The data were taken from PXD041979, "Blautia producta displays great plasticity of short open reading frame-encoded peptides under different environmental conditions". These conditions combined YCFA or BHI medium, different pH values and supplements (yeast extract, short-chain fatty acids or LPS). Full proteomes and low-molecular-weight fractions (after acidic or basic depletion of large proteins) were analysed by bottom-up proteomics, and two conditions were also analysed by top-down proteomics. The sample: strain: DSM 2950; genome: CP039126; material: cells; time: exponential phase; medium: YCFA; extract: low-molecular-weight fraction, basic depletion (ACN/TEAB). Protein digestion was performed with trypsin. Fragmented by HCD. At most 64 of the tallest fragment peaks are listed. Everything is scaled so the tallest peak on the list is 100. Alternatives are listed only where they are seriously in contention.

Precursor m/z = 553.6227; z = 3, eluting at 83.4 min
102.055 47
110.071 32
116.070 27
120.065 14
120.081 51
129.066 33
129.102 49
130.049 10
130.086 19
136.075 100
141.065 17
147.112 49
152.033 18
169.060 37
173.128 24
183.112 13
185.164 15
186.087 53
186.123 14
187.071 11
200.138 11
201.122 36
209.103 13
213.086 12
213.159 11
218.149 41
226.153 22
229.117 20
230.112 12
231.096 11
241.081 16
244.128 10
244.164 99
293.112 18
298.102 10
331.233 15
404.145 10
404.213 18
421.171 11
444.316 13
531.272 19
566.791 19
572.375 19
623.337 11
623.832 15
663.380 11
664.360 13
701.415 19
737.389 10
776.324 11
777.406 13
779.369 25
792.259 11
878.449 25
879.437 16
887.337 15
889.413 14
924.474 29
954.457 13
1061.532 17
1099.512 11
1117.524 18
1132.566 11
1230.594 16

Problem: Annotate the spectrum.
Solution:
147.112,y1
244.164,y2
777.406,y6
924.474,y7
1061.532,y8
531.272,y8^2
1132.566,y9
566.791,y9^2
623.337,y10^2
737.389,y12^2
186.087,b2
129.102,y1-H2O
130.086,y1-NH3
226.153,y2-H2O
664.360,y11-NH3^2
169.060,b2-NH3
298.102,b3-NH3
185.164,internal VL-CO
201.122,internal EV-CO
209.103,internal AH
213.159,internal VL
229.117,internal EV
293.112,internal EY
421.171,internal QEY
102.055,E immonium
110.071,H immonium
120.081,F immonium
136.075,Y immonium

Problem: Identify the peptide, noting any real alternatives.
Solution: GQEVLAHFQEYLPK - almost certain

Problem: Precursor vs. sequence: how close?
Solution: Computed m/z 553.6227, giving -0.1 ppm error.

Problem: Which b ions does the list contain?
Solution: b2.

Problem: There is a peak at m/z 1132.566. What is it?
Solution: The peak at m/z 1132.566 is the ion y9, which here means the last 9 residues (AHFQEYLPK), charge 1+.